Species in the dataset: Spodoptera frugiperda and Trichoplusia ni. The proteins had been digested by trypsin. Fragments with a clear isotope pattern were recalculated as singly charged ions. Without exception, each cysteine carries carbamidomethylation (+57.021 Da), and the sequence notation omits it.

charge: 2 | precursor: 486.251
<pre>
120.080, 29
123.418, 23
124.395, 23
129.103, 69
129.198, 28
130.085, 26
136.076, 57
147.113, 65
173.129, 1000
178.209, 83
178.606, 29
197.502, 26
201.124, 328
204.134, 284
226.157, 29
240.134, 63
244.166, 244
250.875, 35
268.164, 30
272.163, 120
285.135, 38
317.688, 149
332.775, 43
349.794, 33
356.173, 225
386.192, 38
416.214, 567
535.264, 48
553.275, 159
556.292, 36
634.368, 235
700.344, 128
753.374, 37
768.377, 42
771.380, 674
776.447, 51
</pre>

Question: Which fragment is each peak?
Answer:
- 147.113: y1 +K
- 204.134: y2 +G
- 416.214: y4 +PD
- 553.275: y5 +H
- 700.344: y6 +F
- 771.380: y7 +A
- 386.192: y7(2+)
- 201.124: b2 +SL
- 272.163: b3 +A
- 556.292: b5 +FH
- 768.377: b7 +PD
- 129.103: y1-H2O
- 130.085: y1-NH3
- 535.264: y5-H2O
- 753.374: y7-H2O
- 173.129: a2
- 244.166: a3
- 285.135: internal-FH
- 356.173: internal-AFH
- 120.080: F immonium

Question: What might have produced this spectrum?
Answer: SLAFHPDGK (prob. 99%)